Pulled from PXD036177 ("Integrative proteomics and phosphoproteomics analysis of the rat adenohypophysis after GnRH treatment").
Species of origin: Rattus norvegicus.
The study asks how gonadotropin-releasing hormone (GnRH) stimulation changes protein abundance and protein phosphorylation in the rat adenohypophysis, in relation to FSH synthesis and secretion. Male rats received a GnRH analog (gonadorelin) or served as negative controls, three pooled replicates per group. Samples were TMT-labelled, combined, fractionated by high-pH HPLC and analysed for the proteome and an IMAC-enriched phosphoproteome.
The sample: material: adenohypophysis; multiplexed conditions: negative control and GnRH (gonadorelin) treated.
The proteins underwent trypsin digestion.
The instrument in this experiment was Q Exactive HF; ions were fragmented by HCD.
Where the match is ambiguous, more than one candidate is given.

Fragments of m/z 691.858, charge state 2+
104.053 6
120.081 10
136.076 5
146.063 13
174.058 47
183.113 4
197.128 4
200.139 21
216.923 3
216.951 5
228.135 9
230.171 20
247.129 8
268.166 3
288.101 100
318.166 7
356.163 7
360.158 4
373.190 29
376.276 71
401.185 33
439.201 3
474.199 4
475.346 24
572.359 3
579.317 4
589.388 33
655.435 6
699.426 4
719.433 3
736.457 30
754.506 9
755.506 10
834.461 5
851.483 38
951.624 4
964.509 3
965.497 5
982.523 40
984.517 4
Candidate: [Acetyl]-MNIMDFNVK[TMT6plex]
Chance of being right: 0.99
PTMs: acetylation on the N-terminus and a TMT 6/10/11-plex tag on K9 | Formula: C58[13C]4H100N13[15N]O17S2 | Theoretical neutral mass: 1381.6937 Da | Backbone bonds with an ion: 8 of 8 | Neutral mass: 1381.701 Da
Labelled peaks: 104.05: immonium M, 120.08: immonium F, 146.06: a1, 174.06: b1, 200.14: internal-NI-CO, 228.14: internal-NI, 230.17: whole tag, 288.10: b2, 360.16: internal-IMD, 373.19: a3, 376.28: y1, 401.19: b3, 474.20: internal-NIMD, 475.35: y2, 572.36: y3-NH3, 589.39: y3, 719.43: y4-NH3, 736.46: y4, 834.46: y5-NH3, 851.48: y5, 964.51: y6-H2O, 965.50: y6-NH3, 982.52: y6